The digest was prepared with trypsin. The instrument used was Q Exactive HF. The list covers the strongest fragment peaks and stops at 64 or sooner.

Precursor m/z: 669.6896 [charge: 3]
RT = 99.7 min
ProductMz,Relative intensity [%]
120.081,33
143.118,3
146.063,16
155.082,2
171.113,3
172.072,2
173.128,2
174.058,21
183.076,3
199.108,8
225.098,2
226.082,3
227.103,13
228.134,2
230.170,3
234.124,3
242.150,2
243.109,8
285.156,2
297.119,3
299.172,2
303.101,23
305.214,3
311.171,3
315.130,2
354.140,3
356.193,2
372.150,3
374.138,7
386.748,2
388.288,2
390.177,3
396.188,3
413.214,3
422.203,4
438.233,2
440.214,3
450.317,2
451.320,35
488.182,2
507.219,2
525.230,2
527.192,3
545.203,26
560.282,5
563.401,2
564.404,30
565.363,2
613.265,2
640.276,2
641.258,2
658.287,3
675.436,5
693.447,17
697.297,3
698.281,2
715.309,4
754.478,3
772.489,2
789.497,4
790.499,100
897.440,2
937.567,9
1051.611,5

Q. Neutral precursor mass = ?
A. M = (m/z − 1.00728) × 3 = 2006.047 Da.

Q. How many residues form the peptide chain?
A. Residues: 15.

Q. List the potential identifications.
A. [Acetyl]-MEANGLGLQNFPELK[TMTpro] (0.99)

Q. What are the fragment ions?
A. 451.320 [y(1) +K[TMTpro]], 564.404 [y(2) +L], 693.447 [y(3) +E], 790.499 [y(4) +P], 937.567 [y(5) +F], 1051.611 [y(6) +N], 174.058 [b(1) +[Acetyl]-M], 303.101 [b(2) +E], 374.138 [b(3) +A], 488.182 [b(4) +N], 545.203 [b(5) +G], 658.287 [b(6) +L], 715.309 [b(7) +G], 675.436 [y(3)-18], 772.489 [y(4)-18], 386.748 [y(4)-18^2], 527.192 [b(5)-18], 640.276 [b(6)-18], 641.258 [b(6)-17], 697.297 [b(7)-18], 698.281 [b(7)-17], 146.063 [a(1)], 143.118 [int(GL-28)], 171.113 [int(GL)], 172.072 [int(NG)], 199.108 [int(PE-28)], 227.103 [int(PE)], 228.134 [int(GLG)], 242.150 [int(LQ)], 243.109 [int(QN)], 285.156 [int(NGL)], 297.119 [int(EAN-18)], 299.172 [int(GLQ)], 315.130 [int(EAN)], 356.193 [int(LQN)], 372.150 [int(EANG)], 390.177 [int(QNF)], 413.214 [int(GLQN)], 120.081 [Imm-F], 305.214 [whole tag]